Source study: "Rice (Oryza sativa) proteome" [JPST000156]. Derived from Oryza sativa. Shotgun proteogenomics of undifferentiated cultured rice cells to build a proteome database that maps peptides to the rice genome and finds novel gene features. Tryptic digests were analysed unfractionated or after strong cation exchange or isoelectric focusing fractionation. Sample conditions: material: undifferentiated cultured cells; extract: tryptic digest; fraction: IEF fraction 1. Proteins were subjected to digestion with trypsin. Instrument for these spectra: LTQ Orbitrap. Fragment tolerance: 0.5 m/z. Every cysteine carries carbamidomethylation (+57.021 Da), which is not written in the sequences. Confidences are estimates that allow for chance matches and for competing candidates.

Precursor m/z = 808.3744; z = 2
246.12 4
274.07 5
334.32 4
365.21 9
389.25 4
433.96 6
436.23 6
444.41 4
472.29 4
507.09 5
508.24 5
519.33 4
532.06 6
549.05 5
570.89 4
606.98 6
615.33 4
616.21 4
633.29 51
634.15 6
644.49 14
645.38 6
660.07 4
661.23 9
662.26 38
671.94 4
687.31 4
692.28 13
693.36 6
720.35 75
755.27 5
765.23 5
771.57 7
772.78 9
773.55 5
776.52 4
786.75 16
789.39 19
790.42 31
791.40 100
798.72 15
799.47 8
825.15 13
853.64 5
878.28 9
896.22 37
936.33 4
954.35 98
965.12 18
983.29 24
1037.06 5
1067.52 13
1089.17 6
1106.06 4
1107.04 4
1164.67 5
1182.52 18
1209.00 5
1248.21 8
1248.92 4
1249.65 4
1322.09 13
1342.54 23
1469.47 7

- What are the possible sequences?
  CLCDLYASPEIFK [0.99]

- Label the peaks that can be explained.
  m/z 246.12: a2
m/z 274.07: b2
m/z 389.25: y3-H2O
m/z 433.96: b3
m/z 532.06: b4-NH3
m/z 549.05: b4
m/z 615.33: y5-H2O
m/z 616.21: y5-NH3
m/z 633.29: y5
m/z 662.26: b5
m/z 671.94: y11^2
m/z 720.35: y6
m/z 791.40: y7
m/z 799.47: prec-H2O^2
m/z 825.15: b6
m/z 878.28: b7-H2O
m/z 896.22: b7
m/z 936.33: y8-H2O
m/z 954.35: y8
m/z 983.29: b8
m/z 1067.52: y9
m/z 1182.52: y10
m/z 1342.54: y11
m/z 1469.47: b12